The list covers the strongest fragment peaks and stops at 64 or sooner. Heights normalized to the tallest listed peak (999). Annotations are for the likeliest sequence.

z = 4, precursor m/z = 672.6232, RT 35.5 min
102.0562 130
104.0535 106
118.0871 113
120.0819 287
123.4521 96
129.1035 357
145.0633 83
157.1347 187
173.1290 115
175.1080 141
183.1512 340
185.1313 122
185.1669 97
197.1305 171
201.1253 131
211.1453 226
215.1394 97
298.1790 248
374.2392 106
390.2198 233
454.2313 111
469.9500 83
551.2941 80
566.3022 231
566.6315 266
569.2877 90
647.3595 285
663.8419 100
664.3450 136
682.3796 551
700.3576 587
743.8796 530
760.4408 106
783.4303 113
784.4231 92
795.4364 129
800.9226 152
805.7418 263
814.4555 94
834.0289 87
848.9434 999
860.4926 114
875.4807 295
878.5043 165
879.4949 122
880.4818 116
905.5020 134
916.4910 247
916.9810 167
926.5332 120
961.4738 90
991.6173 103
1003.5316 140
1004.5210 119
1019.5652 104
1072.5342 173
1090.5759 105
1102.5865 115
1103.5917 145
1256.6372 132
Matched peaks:
374.2392 → y4
1102.5865 → y11
700.3576 → y14^2 +PAE
743.8796 → y15^2 +S
848.9434 → y17^2 +PL
566.3022 → y17^3
1003.5316 → y20^2 +PVL
569.2877 → b5
682.3796 → b6 +L
878.5043 → b8 +PV
129.1035 → y1-H2O
201.1253 → y2-NH3
860.4926 → b8-H2O
298.1790 → int PLS
102.0562 → E immonium
566.6315 → y17^3 13C
1103.5917 → y11 13C
Ranking:
#1 QEPTLLPVLPLSPAEAGEVKEDVGAK, probability 90%
Calculated monoisotopic mass: 2686.4429 Da | Mass error: +7.7 ppm | Explained intensity: 44% | Backbone bonds with an ion: 8 of 25 | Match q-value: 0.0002 | Protein: ATP synthase gamma chain (atpG, A0A4P6HS73) | Measured neutral mass: 2686.464 Da | Residues whose order the peaks leave open: Q1-L5, P7-V8, P10-L11, P13-E15, A16-D22, V23-K26

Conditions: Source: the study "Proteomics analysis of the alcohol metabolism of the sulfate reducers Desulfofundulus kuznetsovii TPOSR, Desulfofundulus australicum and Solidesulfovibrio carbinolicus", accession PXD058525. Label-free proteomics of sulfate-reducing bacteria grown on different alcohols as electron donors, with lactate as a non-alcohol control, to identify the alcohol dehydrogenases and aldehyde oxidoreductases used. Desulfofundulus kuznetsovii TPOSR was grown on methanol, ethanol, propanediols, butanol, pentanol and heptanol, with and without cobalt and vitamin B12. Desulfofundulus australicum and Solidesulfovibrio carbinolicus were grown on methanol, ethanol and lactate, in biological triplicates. Sample conditions: material: cells; genotype: wild type; treatment: electron donor: ethanol; dose: 20 mM; medium: sulfate basal medium with cobalt and vitamin B12; time: mid-exponential phase. Digestion was done with trypsin. Instrument: Orbitrap Exploris 480; fragmentation: HCD.